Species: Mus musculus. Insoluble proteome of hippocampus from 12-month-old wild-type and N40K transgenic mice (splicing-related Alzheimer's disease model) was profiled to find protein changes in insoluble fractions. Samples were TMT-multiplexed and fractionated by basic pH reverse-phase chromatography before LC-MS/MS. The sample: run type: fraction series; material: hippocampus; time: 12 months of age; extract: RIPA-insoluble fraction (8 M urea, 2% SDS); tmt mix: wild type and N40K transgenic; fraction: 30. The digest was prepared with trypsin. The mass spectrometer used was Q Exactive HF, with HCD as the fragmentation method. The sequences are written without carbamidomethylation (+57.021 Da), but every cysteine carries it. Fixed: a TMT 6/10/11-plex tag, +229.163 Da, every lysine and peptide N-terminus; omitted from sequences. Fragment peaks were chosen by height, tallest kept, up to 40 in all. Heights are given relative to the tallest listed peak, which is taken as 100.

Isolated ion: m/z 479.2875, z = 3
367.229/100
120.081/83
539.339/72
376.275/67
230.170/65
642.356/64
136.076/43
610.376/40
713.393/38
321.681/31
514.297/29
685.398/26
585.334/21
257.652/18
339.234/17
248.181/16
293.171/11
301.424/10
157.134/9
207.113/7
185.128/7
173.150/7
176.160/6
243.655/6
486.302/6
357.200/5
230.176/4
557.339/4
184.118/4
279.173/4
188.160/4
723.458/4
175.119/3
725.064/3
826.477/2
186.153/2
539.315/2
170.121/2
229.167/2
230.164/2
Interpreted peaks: 376.275: y1 +K, 539.339: y2 +Y, 610.376: y3 +A, 723.458: y4 +L, 367.229: b1 +H, 184.118: b1(2+), 514.297: b2 +F, 257.652: b2(2+), 585.334: b3 +A, 293.171: b3(2+), 642.356: b4 +G, 321.681: b4(2+), 713.393: b5 +A, 357.200: b5(2+), 826.477: b6 +L, 339.234: a1, 486.302: a2, 557.339: a3, 685.398: a5, 157.134: internal AL-CO, 185.128: internal AL, 120.081: F immonium, 136.076: Y immonium, 230.170: intact tag
Best hit: HFAGALAYK, 0.99
Modifications: only the fixed ones | Precursor mass error: +1.2 ppm | Intensity explained: 91% | Backbone bonds with an ion: 8 of 8 | Source protein: Dedicator of cytokinesis protein 3 (Dock3, Q8CIQ7) | Residues: 692-700 | Species: Mus musculus